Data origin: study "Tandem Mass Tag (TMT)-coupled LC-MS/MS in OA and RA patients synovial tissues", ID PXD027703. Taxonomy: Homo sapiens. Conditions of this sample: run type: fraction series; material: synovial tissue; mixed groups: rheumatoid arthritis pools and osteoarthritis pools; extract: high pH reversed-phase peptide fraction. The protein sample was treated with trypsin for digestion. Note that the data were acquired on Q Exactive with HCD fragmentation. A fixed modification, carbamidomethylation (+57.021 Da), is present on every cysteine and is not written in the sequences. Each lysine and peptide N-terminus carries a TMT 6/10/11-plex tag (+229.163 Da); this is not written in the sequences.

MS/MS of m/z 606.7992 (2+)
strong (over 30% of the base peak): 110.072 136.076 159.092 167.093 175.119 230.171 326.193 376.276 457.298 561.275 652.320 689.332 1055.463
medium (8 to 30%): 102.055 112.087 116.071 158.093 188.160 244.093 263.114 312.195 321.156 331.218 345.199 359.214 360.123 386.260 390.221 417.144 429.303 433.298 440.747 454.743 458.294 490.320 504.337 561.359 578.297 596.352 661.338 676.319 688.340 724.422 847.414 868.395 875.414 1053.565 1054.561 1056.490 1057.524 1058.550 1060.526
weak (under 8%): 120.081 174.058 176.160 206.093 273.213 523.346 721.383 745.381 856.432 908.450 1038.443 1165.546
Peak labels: 112.09 (imm. R-NH3), 136.08 (imm. Y), 158.09 (y1-NH3), 159.09 (imm. W), 175.12 (y1), 230.17 (intact tag), 321.16 (y2-NH3), 345.20 (b1), 561.28 (b3), 652.32 (y4), 661.34 (a4), 689.33 (b4), 847.41 (a5), 868.40 (y6), 875.41 (b5)
Top candidate: DTDQWYR
Est. probability: 98%
Mods: only the fixed ones
Elemental formula: C51[13C]4H78N13[15N]O17
Bond coverage: 5 of 6
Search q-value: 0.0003
Protein: Titin (TTN, Q8WZ42)
Taxon: Homo sapiens
Measured neutral mass: 1211.584 Da
Residues whose order the peaks leave open: T2-D3